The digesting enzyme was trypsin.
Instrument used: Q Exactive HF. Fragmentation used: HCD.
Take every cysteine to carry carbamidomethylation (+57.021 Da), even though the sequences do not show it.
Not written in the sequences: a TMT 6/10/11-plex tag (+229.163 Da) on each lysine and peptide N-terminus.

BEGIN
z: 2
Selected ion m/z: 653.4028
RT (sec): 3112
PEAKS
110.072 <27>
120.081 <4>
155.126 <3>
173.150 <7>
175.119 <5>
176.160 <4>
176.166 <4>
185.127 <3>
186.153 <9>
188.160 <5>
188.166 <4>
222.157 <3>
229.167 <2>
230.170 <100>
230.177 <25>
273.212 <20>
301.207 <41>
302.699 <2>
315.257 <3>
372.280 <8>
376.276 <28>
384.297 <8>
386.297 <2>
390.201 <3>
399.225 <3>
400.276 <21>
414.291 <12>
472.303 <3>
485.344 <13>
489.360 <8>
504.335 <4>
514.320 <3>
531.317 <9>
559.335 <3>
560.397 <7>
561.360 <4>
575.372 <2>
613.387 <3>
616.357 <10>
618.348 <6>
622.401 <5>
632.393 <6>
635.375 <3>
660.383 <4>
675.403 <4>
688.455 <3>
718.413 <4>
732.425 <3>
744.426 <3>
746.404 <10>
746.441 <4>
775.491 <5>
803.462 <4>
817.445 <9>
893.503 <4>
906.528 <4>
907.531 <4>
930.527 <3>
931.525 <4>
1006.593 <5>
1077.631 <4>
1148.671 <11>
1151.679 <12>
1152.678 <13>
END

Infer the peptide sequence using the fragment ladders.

Precursor neutral mass is 1304.791 Da (m/z 653.4028, charge state 2+).

The y series goes from the C-terminus, and its starting value is water plus a proton (19.018):
y1 376.276: +357.258 = K(+229.16)
y2 489.360: +113.084 = L/I
y3 560.397: +71.037 = A
y4 688.455: +128.058 = Q
y5 775.491: +87.036 = S
y6 906.528: +131.037 = M
Spacing between the final y ion and MH+: 399.27 = maybe A + V, or G + L/I, after taking off the terminal +229.16; order not shown

b ladder, starting at 1.007 for a proton, read from the N-terminus:
b1 301.207: +300.200 = A with the terminal +229.16
b2 400.276: +99.069 = V
b3 531.317: +131.041 = M
b4 618.348: +87.031 = S
b5 746.404: +128.056 = Q
b6 817.445: +71.041 = A
b7 930.527: +113.082 = L/I
Remainder from the last b ion to MH+ minus water: 357.26 = K(+229.16)

matched_peptide = AVMSQALK; calculated_mass = 1304.789 Da. These steps cannot tell L from I.

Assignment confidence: 0.99
Ions assigned:
376.276  y1
489.360  y2
560.397  y3
688.455  y4
775.491  y5
906.528  y6
301.207  b1
400.276  b2
531.317  b3
618.348  b4
746.404  b5
817.445  b6
930.527  b7
273.212  a1
372.280  a2
718.413  a5
230.170  tag ion
907.531  y6+i
Probably mixed in: ALFNGAQK, 2+, precursor 653.90. Ions: b2 414.291, y2 504.335, b3 561.360, y3 575.372, y4 632.393, b4 675.403, b5 732.425, b6 803.462, y6 893.503, b7 931.525, y7 1006.593